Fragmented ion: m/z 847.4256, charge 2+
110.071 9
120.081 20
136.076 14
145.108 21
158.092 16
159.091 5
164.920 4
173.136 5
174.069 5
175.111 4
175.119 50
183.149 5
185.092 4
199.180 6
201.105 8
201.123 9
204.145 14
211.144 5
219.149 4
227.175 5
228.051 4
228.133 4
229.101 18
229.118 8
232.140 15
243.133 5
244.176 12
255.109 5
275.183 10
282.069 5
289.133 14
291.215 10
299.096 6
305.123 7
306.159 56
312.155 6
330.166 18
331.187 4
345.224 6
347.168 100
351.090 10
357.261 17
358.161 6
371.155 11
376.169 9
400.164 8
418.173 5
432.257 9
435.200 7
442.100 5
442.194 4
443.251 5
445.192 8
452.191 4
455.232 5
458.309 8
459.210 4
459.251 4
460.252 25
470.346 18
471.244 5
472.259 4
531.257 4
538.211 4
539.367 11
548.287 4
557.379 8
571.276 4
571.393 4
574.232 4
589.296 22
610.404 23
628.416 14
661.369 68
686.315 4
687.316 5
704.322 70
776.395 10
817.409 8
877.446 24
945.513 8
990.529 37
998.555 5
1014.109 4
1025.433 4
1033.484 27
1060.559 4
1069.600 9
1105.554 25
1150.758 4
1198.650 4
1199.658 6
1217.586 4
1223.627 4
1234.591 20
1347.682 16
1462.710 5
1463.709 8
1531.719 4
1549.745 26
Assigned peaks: y_1 +R at 175.12 | y_2 +M at 306.16 | y_3 +E at 435.20 | y_4 +I at 548.29 | y_5 +L at 661.37 | y_6 +D at 776.40 | y_7 +T at 877.45 | y_8 +I at 990.53 | y_9 +D at 1105.55 | y_10 +E at 1234.59 | y_11 +L at 1347.68 | y_12 +D at 1462.71 | b_1 +(+144.10)-S at 232.14 | b_2 +D at 347.17 | b_3 +L at 460.25 | b_4 +E at 589.30 | b_5 +D at 704.32 | b_6 +I at 817.41 | b_8 +TD at 1033.48 | y_1-17 at 158.09 | y_2-17 at 289.13 | y_3-17 at 418.17 | y_4-17 at 531.26 | b_5-18 at 686.32 | a_1 at 204.15 | a_3 at 432.26 | int(LI-28) at 199.18 | int(DL-28) at 201.12 | int(LI) at 227.18 | int(DL) at 229.12 | int(LE) at 243.13 | int(DIT-18) at 312.16 | int(DIT) at 330.17 | int(DLE) at 358.16 | int(ITDL) at 443.25 | int(DITD) at 445.19 | int(EDIT) at 459.21 | int(LEDI) at 471.24 | intact tag at 145.11 | y_12 isotope at 1463.71
Proposed peptides: {"(+144.10)-SDLEDITDLIEMR": 0.99}
Mods: an iTRAQ 4-plex tag on the N-terminus
Calculated monoisotopic mass: 1692.8362 Da
Bonds covered: 12 of 12
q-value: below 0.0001
Source protein: Dynein axonemal heavy chain 17 (Dnah17, Q69Z23)
Observed mass: 1692.837 Da
Order not shown by the fragments: none

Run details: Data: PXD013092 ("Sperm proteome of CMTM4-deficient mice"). Sampled organism(s): Mus musculus. Sample details: material: sperm; itraq mix: Cmtm4 knockout and wild type. For digestion, trypsin was used. Which instrument? Q Exactive.